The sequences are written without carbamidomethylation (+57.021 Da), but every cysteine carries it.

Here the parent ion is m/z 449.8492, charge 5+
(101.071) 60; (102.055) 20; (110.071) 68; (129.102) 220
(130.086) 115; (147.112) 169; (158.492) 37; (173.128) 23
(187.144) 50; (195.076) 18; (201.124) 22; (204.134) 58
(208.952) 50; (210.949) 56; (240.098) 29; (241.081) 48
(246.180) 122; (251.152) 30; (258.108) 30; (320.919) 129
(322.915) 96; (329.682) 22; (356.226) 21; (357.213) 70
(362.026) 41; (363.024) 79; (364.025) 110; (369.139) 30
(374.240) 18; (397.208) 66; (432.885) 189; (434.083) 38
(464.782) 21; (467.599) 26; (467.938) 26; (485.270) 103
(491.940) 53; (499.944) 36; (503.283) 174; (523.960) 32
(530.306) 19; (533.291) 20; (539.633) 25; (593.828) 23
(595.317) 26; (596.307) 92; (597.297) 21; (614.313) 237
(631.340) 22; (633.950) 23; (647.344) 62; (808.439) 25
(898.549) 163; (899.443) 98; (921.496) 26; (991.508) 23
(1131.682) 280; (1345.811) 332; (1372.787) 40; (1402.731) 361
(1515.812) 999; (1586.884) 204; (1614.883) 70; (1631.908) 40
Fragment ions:
| m/z | ion |
|---|---|
| 147.112 | y1 +K |
| 246.180 | y2 +V |
| 374.240 | y3 +Q |
| 503.283 | y4 +E |
| 631.340 | y5 +Q |
| 201.124 | b2 +IS |
| 595.317 | b5 +EHK |
| 991.508 | b9 |
| 467.599 | b13^3 |
| 1515.812 | b14 +D |
| 1614.883 | b15 +V |
| 129.102 | y1-H2O |
| 130.086 | y1-NH3 |
| 356.226 | y3-H2O |
| 357.213 | y3-NH3 |
| 485.270 | y4-H2O |
| 614.313 | y5-NH3 |
| 899.443 | y8-NH3 |
| 173.128 | a2 |
| 1586.884 | a15 |
| 240.098 | int QE-H2O |
| 258.108 | int QE |
| 397.208 | int PEAV |
| 101.071 | immonium Q |
| 102.055 | immonium E |
| 110.071 | immonium H |
Suggested sequence: ISEHKPEAVKPLADVQEQVK
Confidence: 99%
Modifications: none
Monoisotopic mass: 2244.2114 Da
Explained intensity: 52%
Cleavages seen: 10 of 19
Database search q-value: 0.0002
Species: Escherichia coli
Precursor neutral mass: 2244.210 Da
Order not shown by the fragments: I1-S2, E3-K5, P6-V9, K10-A13

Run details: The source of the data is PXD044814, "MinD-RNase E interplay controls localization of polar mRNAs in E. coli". The biological material was derived from Escherichia coli. Minicells purified and lysed; anti-GFP pull-down of MS2-GFP-bound mRNA-protein complexes; on-bead trypsin digestion, C18 stage tips; nano-UPLC (Easy-nLC1000) 240-min gradient on Q Exactive Plus, HCD; MaxQuant/Perseus analysis. Conditions of this sample: strain: chi1488 (minicell-producing); material: minicells (cell poles); extract: anti-GFP pull-down of MS2-GFP-bound RNA, on-bead tryptic digest. Enzyme: trypsin. Acquired on Q Exactive Plus. Fragment peaks have been charge-reduced to 1+ wherever their charge could be determined.